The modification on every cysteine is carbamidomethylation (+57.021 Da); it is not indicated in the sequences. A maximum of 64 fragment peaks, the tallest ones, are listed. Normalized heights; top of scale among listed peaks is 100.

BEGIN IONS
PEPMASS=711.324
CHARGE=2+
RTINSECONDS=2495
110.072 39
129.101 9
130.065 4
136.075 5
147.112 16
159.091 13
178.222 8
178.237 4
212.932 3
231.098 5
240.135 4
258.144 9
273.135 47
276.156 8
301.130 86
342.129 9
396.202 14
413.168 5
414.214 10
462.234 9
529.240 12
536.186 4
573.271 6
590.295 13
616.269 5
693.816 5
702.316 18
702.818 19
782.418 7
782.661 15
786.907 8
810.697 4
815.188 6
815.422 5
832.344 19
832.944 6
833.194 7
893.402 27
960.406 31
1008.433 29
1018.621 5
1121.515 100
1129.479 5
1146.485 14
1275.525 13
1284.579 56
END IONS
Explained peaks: y1 147.112, y2 276.156, y3 462.234, y4 590.295, y7 893.402, y8 1008.433, y9 1121.515, y10 1284.579, b2 301.130, b3 414.214, b4 529.240, b5 616.269, b7 832.344, b8 960.406, b9 1146.485, b10 1275.525, y1-H2O 129.101, y2-H2O 258.144, y4-NH3 573.271, b3-H2O 396.202, a2 273.135, p-H2O++ 702.316, p-NH3++ 702.818, immonium H 110.072, immonium Y 136.075, immonium W 159.091
Ranked matches:
* HYLDSTDQWEK | very strong
PTMs: none; Formula: C63H88N16O22; Theoretical neutral mass: 1420.6259 Da; Backbone bonds with an ion: 9 of 10; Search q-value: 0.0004; Neutral mass: 1420.633 Da; Specificity: one end was not made by the enzyme; Stretches of unproven order: T6-D7

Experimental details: Protease used: trypsin. How were the spectra acquired? On Orbitrap Fusion Lumos, using HCD.